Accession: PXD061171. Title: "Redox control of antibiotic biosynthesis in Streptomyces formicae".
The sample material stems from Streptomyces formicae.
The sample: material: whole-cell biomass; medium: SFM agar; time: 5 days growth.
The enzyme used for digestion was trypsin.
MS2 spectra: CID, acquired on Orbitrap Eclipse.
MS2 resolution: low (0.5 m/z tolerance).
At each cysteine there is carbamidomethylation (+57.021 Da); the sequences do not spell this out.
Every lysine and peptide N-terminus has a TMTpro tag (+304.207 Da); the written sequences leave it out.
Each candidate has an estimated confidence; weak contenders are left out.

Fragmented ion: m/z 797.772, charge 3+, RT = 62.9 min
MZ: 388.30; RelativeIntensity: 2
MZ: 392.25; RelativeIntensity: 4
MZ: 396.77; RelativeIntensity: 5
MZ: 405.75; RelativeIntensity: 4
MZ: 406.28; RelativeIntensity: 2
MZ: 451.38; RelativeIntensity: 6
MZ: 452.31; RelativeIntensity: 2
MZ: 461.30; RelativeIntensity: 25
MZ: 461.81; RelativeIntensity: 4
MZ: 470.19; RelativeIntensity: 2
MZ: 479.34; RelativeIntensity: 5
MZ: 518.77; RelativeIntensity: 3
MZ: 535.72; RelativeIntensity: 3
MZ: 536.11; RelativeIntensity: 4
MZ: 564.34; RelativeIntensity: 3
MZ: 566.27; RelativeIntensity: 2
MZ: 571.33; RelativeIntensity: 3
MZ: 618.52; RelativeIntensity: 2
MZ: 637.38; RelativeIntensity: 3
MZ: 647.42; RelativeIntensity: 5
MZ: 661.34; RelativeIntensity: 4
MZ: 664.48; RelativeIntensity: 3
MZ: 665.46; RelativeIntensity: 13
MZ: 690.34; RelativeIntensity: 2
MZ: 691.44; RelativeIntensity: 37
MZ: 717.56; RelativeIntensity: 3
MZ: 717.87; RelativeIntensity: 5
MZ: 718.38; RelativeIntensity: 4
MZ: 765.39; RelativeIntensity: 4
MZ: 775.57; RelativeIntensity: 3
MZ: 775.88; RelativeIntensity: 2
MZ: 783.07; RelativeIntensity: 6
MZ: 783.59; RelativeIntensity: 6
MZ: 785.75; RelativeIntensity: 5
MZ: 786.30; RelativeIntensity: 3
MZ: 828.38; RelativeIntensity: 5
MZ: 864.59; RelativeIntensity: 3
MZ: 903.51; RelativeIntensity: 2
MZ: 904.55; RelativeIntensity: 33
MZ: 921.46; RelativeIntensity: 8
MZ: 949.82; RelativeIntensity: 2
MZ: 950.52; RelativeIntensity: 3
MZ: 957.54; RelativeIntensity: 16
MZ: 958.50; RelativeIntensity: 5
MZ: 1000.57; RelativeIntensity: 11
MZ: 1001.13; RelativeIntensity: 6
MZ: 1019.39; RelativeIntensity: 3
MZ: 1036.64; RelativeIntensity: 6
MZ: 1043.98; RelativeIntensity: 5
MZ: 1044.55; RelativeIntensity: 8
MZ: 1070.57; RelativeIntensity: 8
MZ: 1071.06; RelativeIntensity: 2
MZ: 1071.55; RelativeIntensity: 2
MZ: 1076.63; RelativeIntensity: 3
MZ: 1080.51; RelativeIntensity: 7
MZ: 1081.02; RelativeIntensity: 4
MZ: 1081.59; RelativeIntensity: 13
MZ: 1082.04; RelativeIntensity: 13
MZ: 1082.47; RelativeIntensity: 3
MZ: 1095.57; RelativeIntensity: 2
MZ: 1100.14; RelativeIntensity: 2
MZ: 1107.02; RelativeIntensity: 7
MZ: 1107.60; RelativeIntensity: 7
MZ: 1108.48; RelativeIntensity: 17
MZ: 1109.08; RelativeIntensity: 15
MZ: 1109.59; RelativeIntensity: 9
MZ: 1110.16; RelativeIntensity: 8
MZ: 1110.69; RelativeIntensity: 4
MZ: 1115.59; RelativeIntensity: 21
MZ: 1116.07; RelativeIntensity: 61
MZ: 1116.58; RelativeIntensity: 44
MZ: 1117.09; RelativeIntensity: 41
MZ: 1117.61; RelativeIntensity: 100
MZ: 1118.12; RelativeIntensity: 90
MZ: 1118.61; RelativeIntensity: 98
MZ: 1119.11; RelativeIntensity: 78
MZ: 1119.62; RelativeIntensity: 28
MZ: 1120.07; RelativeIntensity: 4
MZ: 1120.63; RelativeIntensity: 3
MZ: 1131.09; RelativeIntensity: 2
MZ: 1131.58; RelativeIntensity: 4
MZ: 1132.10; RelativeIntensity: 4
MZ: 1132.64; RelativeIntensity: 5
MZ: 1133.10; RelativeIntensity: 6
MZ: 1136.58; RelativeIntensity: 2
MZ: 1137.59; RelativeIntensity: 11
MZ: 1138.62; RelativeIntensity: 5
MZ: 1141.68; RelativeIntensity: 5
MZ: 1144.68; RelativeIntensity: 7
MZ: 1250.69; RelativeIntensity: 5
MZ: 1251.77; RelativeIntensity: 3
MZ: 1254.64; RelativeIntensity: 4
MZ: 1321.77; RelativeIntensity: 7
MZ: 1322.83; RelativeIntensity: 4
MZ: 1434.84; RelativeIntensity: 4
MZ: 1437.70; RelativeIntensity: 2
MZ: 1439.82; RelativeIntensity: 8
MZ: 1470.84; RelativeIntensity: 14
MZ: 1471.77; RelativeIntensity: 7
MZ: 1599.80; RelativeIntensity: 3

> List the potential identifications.
STATYEIAITDEQGKR (confident, 99%)

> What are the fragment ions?
904.55 y5-17, 461.30 y5^2, 957.54 b6, 1109.08 b15^2, 1470.84 b11, 665.46 b4, 1137.59 y7, 1000.57 y15^2, 1070.57 b7, 921.46 y5, 1471.77 b11 iso1, 1321.77 y9, 1036.64 y6, 1138.62 y7 iso1, 1141.68 b8, 1250.69 y8, 958.50 b6 iso1, 828.38 b5, 1434.84 y10, 1254.64 b9, 392.25 b1, 1322.83 y9 iso1, 1599.80 b12, 564.34 b3, 1251.77 y8 iso1, 664.48 y3